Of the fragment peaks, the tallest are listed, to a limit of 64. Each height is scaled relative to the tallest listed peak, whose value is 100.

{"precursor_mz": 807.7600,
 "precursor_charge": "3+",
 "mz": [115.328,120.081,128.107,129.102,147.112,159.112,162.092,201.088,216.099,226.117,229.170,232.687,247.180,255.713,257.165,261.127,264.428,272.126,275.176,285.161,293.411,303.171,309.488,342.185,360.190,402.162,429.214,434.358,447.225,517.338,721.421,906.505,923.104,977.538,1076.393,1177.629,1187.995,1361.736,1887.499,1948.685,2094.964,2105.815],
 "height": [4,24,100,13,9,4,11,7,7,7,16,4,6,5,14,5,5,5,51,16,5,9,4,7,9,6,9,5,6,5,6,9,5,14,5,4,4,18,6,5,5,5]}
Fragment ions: 120.08 [immonium F] | 128.11 [a1] | 129.10 [y1-H2O] | 147.11 [y1] | 201.09 [int AE] | 216.10 [int TN] | 272.13 [int AEA] | 275.18 [a2] | 285.16 [b2-H2O] | 303.17 [b2] | 342.19 [b3-H2O] | 360.19 [b3] | 402.16 [int TNAD] | 429.21 [b4-H2O] | 447.23 [b4] | 517.34 [y4] | 721.42 [y6] | 906.51 [y8] | 977.54 [y9] | 1361.74 [y13]
Peptide call: [+42.0106]-LFGSVTNADIAEALAGQGFKLEK (40%) / another sequence or form (60%)

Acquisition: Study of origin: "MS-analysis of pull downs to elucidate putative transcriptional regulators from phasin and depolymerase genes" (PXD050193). In terms of species, the sample is from Cupriavidus necator H16. Proteolysis: trypsin. Spectra were acquired on Q Exactive HF. Processing: isotope clusters collapsed and converted to charge 1; other peaks left as measured.